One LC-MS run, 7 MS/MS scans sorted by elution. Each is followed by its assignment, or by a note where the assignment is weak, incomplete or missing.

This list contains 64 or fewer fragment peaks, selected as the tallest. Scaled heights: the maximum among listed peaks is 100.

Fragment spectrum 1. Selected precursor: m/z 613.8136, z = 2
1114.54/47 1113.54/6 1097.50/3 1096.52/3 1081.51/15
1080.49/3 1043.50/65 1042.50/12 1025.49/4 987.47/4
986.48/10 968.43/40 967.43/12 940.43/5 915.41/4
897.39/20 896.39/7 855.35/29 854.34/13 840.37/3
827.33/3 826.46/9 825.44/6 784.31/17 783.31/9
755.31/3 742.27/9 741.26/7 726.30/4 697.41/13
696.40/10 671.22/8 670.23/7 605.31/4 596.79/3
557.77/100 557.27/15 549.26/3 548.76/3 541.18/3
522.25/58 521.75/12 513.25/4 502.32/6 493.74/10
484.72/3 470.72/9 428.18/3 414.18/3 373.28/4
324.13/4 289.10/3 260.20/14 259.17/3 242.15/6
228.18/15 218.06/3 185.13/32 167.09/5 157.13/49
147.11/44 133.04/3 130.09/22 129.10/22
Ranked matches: {"IAGC(+57.02)EH(+57.02)ELLK": 0.75}
Ions assigned:
1114.54/47(unassigned) 1113.54/6(y9) 1097.50/3(unassigned) 1096.52/3(unassigned) 1081.51/15(unassigned)
1080.49/3(unassigned) 1043.50/65(unassigned) 1042.50/12(y8) 1025.49/4(unassigned) 987.47/4(unassigned)
986.48/10(unassigned) 968.43/40(unassigned) 967.43/12(b8) 940.43/5(unassigned) 915.41/4(unassigned)
897.39/20(unassigned) 896.39/7(unassigned) 855.35/29(unassigned) 854.34/13(b7) 840.37/3(unassigned)
827.33/3(unassigned) 826.46/9(unassigned) 825.44/6(y6) 784.31/17(unassigned) 783.31/9(unassigned)
755.31/3(unassigned) 742.27/9(unassigned) 741.26/7(unassigned) 726.30/4(unassigned) 697.41/13(unassigned)
696.40/10(y5) 671.22/8(unassigned) 670.23/7(unassigned) 605.31/4(unassigned) 596.79/3(unassigned)
557.77/100(unassigned) 557.27/15(y9++) 549.26/3(unassigned) 548.76/3(unassigned) 541.18/3(internal GC(+57.02)EH(+57.02))
522.25/58(unassigned) 521.75/12(y8++) 513.25/4(unassigned) 502.32/6(y4) 493.74/10(unassigned)
484.72/3(y7-NH3++) 470.72/9(unassigned) 428.18/3(unassigned) 414.18/3(unassigned) 373.28/4(y3)
324.13/4(unassigned) 289.10/3(internal AGC(+57.02)) 260.20/14(y2) 259.17/3(unassigned) 242.15/6(b3)
228.18/15(unassigned) 218.06/3(unassigned) 185.13/32(b2) 167.09/5(unassigned) 157.13/49(a2)
147.11/44(y1) 133.04/3(immonium C(cam)) 130.09/22(y1-NH3) 129.10/22(y1-H2O)

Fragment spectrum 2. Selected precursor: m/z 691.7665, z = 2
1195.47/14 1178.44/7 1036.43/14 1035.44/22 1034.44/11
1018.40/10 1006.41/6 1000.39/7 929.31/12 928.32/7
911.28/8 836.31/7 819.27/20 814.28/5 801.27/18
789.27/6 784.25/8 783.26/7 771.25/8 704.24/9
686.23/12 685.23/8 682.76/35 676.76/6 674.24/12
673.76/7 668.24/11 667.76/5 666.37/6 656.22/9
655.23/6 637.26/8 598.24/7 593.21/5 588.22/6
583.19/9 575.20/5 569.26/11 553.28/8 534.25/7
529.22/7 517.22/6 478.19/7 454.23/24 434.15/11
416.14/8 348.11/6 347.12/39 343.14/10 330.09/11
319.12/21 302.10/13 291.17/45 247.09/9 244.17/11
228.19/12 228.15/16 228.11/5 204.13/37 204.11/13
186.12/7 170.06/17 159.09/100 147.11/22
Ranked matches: {"WC(+57.02)SLNEDYSGK plus an aluminium ion in place of three protons (+23.958 Da), site not determined": 0.90}
Ions assigned:
1195.47/14(unassigned) 1178.44/7(y10-H2O) 1036.43/14(y9) 1035.44/22(unassigned) 1034.44/11(unassigned)
1018.40/10(y9-H2O) 1006.41/6(unassigned) 1000.39/7(unassigned) 929.31/12(b7) 928.32/7(unassigned)
911.28/8(b7-H2O) 836.31/7(y7) 819.27/20(y7-NH3) 814.28/5(b6) 801.27/18(unassigned)
789.27/6(unassigned) 784.25/8(unassigned) 783.26/7(unassigned) 771.25/8(unassigned) 704.24/9(y6-H2O)
686.23/12(unassigned) 685.23/8(unassigned) 682.76/35(parent-H2O++) 676.76/6(unassigned) 674.24/12(unassigned)
673.76/7(unassigned) 668.24/11(unassigned) 667.76/5(unassigned) 666.37/6(unassigned) 656.22/9(unassigned)
655.23/6(unassigned) 637.26/8(unassigned) 598.24/7(unassigned) 593.21/5(unassigned) 588.22/6(unassigned)
583.19/9(unassigned) 575.20/5(unassigned) 569.26/11(y5) 553.28/8(unassigned) 534.25/7(unassigned)
529.22/7(b4-H2O) 517.22/6(unassigned) 478.19/7(unassigned) 454.23/24(y4) 434.15/11(b3)
416.14/8(b3-H2O) 348.11/6(unassigned) 347.12/39(b2) 343.14/10(unassigned) 330.09/11(unassigned)
319.12/21(a2) 302.10/13(unassigned) 291.17/45(y3) 247.09/9(unassigned) 244.17/11(unassigned)
228.19/12(unassigned) 228.15/16(unassigned) 228.11/5(unassigned) 204.13/37(y2) 204.11/13(unassigned)
186.12/7(y2-H2O) 170.06/17(unassigned) 159.09/100(immonium W) 147.11/22(y1)

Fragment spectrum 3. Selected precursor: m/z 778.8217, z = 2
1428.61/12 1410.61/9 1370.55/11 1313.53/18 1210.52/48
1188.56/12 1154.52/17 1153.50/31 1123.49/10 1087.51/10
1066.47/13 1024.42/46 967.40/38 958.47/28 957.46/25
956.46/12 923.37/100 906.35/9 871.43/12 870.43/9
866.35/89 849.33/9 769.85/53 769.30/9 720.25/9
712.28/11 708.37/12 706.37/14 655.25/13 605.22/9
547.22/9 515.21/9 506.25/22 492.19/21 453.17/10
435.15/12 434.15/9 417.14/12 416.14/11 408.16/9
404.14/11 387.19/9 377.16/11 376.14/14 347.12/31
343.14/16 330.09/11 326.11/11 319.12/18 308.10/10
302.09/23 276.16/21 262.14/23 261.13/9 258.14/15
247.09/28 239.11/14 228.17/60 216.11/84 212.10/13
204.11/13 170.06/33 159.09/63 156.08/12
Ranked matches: no peptide assigned

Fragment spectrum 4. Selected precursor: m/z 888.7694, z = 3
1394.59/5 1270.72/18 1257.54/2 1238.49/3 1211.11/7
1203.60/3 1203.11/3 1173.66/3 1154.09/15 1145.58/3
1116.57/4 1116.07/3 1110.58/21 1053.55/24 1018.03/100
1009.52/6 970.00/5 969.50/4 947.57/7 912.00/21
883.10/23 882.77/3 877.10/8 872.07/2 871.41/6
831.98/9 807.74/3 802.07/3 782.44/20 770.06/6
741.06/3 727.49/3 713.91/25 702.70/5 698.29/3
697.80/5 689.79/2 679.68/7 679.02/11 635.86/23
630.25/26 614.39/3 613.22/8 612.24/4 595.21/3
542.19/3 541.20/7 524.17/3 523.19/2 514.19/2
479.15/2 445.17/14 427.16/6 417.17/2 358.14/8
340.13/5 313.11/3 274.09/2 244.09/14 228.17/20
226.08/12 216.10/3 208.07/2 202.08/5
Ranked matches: {"(+27.99)-SQNSNAPDC(+57.02)VHRPPEGYLAVAVVR": 0.80, "S(+27.99)QNSNAPDC(+57.02)VHRPPEGYLAVAVVR": 0.05}
Ions assigned, assuming the first:
1394.59/5(b12) 1270.72/18(y12) 1257.54/2(unassigned) 1238.49/3(b11) 1211.11/7(y22++)
1203.60/3(unassigned) 1203.11/3(unassigned) 1173.66/3(y11) 1154.09/15(y21++) 1145.58/3(y21-NH3++)
1116.57/4(unassigned) 1116.07/3(unassigned) 1110.58/21(y20++) 1053.55/24(y19++) 1018.03/100(y18++)
1009.52/6(y18-NH3++) 970.00/5(y17++ M+1) 969.50/4(y17++) 947.57/7(y9) 912.00/21(y16++)
883.10/23(parent-NH3+++) 882.77/3(parent-H2O+++) 877.10/8(unassigned) 872.07/2(unassigned) 871.41/6(unassigned)
831.98/9(y15++) 807.74/3(y22+++) 802.07/3(unassigned) 782.44/20(y14++) 770.06/6(unassigned)
741.06/3(unassigned) 727.49/3(y7) 713.91/25(y13++) 702.70/5(unassigned) 698.29/3(unassigned)
697.80/5(b12++) 689.79/2(unassigned) 679.68/7(unassigned) 679.02/11(unassigned) 635.86/23(y12++)
630.25/26(b6) 614.39/3(y6) 613.22/8(b6-NH3) 612.24/4(b6-H2O) 595.21/3(unassigned)
542.19/3(b5-NH3) 541.20/7(b5-H2O) 524.17/3(unassigned) 523.19/2(unassigned) 514.19/2(unassigned)
479.15/2(unassigned) 445.17/14(b4) 427.16/6(b4-H2O) 417.17/2(a4) 358.14/8(b3)
340.13/5(b3-H2O) 313.11/3(unassigned) 274.09/2(unassigned) 244.09/14(b2) 228.17/20(unassigned)
226.08/12(b2-H2O) 216.10/3(a2) 208.07/2(unassigned) 202.08/5(internal NS)

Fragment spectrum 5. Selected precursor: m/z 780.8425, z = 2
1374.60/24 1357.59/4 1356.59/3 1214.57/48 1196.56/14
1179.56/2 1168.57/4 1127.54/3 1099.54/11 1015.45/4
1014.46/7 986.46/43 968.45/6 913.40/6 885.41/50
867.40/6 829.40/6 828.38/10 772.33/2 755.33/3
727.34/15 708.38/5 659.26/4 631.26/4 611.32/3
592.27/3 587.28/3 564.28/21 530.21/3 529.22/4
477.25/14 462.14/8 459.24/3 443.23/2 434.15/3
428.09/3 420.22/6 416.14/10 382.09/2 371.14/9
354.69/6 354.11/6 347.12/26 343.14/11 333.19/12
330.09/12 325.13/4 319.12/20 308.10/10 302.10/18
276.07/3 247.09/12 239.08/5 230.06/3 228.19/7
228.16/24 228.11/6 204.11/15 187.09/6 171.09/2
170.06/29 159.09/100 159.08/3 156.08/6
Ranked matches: {"WC(+57.02)S(+27.99)LTGTYSGSWK": 0.55, "WC(+57.02)SLT(+27.99)GTYSGSWK": 0.25}
Ions assigned, assuming the first:
1374.60/24(y12) 1357.59/4(y12-H2O M+1) 1356.59/3(y12-H2O) 1214.57/48(y11) 1196.56/14(y11-H2O)
1179.56/2(unassigned) 1168.57/4(unassigned) 1127.54/3(unassigned) 1099.54/11(y10) 1015.45/4(unassigned)
1014.46/7(unassigned) 986.46/43(y9) 968.45/6(y9-H2O) 913.40/6(unassigned) 885.41/50(y8)
867.40/6(y8-H2O) 829.40/6(unassigned) 828.38/10(y7) 772.33/2(parent-NH3++) 755.33/3(unassigned)
727.34/15(y6) 708.38/5(unassigned) 659.26/4(unassigned) 631.26/4(unassigned) 611.32/3(unassigned)
592.27/3(unassigned) 587.28/3(unassigned) 564.28/21(y5) 530.21/3(unassigned) 529.22/4(unassigned)
477.25/14(y4) 462.14/8(b3) 459.24/3(unassigned) 443.23/2(unassigned) 434.15/3(a3)
428.09/3(unassigned) 420.22/6(y3) 416.14/10(unassigned) 382.09/2(unassigned) 371.14/9(unassigned)
354.69/6(unassigned) 354.11/6(unassigned) 347.12/26(b2) 343.14/11(unassigned) 333.19/12(y2)
330.09/12(unassigned) 325.13/4(unassigned) 319.12/20(a2) 308.10/10(unassigned) 302.10/18(unassigned)
276.07/3(internal C(+57.02)S(+27.99)) 247.09/12(unassigned) 239.08/5(unassigned) 230.06/3(unassigned) 228.19/7(unassigned)
228.16/24(unassigned) 228.11/6(unassigned) 204.11/15(unassigned) 187.09/6(unassigned) 171.09/2(unassigned)
170.06/29(unassigned) 159.09/100(immonium W) 159.08/3(unassigned) 156.08/6(unassigned)

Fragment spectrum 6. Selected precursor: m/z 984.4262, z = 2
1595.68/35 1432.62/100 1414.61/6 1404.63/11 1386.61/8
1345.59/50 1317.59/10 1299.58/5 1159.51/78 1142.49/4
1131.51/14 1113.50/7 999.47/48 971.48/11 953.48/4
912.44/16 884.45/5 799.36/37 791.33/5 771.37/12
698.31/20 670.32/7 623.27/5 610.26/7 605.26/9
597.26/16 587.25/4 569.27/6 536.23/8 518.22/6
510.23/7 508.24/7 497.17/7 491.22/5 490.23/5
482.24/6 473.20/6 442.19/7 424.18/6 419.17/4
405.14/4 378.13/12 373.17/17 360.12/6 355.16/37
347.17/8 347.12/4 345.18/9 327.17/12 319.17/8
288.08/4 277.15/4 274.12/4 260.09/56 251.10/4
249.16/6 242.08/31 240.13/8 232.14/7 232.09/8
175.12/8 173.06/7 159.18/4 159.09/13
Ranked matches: {"DGSLYSWC(+57.02)SLTTS(+27.99)YSGR": 0.40, "DGSLYSWC(+57.02)SLTTSYS(+27.99)GR": 0.35, "DGSLYSWC(+57.02)SLTT(+27.99)SYSGR": 0.10}
Ions assigned, assuming the first:
1595.68/35(y13) 1432.62/100(y12) 1414.61/6(y12-H2O) 1404.63/11(unassigned) 1386.61/8(unassigned)
1345.59/50(y11) 1317.59/10(unassigned) 1299.58/5(unassigned) 1159.51/78(y10) 1142.49/4(unassigned)
1131.51/14(unassigned) 1113.50/7(unassigned) 999.47/48(y9) 971.48/11(unassigned) 953.48/4(unassigned)
912.44/16(y8) 884.45/5(unassigned) 799.36/37(y7) 791.33/5(b7-H2O) 771.37/12(unassigned)
698.31/20(y6) 670.32/7(unassigned) 623.27/5(b6) 610.26/7(unassigned) 605.26/9(b6-H2O)
597.26/16(y5) 587.25/4(unassigned) 569.27/6(unassigned) 536.23/8(b5) 518.22/6(b5-H2O)
510.23/7(unassigned) 508.24/7(a5) 497.17/7(unassigned) 491.22/5(unassigned) 490.23/5(unassigned)
482.24/6(y4) 473.20/6(unassigned) 442.19/7(unassigned) 424.18/6(unassigned) 419.17/4(unassigned)
405.14/4(unassigned) 378.13/12(unassigned) 373.17/17(b4) 360.12/6(unassigned) 355.16/37(b4-H2O)
347.17/8(unassigned) 347.12/4(internal WC(+57.02)) 345.18/9(a4) 327.17/12(unassigned) 319.17/8(y3)
288.08/4(unassigned) 277.15/4(internal LY) 274.12/4(unassigned) 260.09/56(b3) 251.10/4(internal YS)
249.16/6(internal LY-CO) 242.08/31(b3-H2O) 240.13/8(unassigned) 232.14/7(y2) 232.09/8(a3)
175.12/8(y1) 173.06/7(b2) 159.18/4(unassigned) 159.09/13(immonium W)

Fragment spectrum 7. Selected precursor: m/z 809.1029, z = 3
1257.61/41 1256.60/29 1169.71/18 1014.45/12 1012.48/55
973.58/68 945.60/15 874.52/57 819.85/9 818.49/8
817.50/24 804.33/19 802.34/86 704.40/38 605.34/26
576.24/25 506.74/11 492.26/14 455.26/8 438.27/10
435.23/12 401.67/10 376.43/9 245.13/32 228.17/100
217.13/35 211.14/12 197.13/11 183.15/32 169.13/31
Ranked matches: {"(+27.99)-AVVHGIVLGVPVPFPIPEPDGC(+57.02)K": 0.70}
Ions assigned:
1257.61/41(y11 M+1) 1256.60/29(y11) 1169.71/18(b12) 1014.45/12(unassigned) 1012.48/55(y9)
973.58/68(b10) 945.60/15(unassigned) 874.52/57(b9) 819.85/9(unassigned) 818.49/8(unassigned)
817.50/24(b8) 804.33/19(unassigned) 802.34/86(y7) 704.40/38(b7) 605.34/26(b6)
576.24/25(y5) 506.74/11(y9++) 492.26/14(b5) 455.26/8(internal PFPI) 438.27/10(unassigned)
435.23/12(b4) 401.67/10(y7++) 376.43/9(unassigned) 245.13/32(internal PF) 228.17/100(unassigned)
217.13/35(internal PF-CO) 211.14/12(internal PI) 197.13/11(internal VP) 183.15/32(internal PI-CO) 169.13/31(internal VP-CO)

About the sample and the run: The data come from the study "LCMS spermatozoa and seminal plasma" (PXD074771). The sample originates from Equus caballus. Ejaculates separated into seminal plasma and sperm pellet; proteins digested and analysed by Vanquish nanoLC with Orbitrap Exploris 240 in DDA mode; Sequest HT search against horse UniProt proteome, 1% FDR. The sample: material: spermatozoa (semen pellet). The protease used was trypsin. Fragmentation used: HCD.